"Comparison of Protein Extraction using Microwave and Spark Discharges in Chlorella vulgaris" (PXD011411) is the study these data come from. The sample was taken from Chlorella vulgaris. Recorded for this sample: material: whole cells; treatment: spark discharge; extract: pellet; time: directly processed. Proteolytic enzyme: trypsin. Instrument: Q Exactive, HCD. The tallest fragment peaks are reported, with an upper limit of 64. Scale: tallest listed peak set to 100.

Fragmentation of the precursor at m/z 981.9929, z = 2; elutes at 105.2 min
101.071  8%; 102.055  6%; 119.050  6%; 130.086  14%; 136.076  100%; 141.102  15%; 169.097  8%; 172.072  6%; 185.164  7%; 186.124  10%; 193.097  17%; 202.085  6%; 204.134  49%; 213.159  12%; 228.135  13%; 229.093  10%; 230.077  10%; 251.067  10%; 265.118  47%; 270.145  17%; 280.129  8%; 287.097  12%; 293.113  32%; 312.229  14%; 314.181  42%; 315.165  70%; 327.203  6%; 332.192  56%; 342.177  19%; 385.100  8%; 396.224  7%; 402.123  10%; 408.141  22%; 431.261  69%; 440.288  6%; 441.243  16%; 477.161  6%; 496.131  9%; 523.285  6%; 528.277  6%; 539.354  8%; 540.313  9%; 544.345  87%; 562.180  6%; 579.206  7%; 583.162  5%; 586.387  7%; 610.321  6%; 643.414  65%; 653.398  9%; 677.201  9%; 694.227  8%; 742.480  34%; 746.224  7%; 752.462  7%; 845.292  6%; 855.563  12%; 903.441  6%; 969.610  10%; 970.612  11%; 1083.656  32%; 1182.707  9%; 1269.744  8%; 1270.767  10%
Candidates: unassigned
Observed mass: 1961.971 Da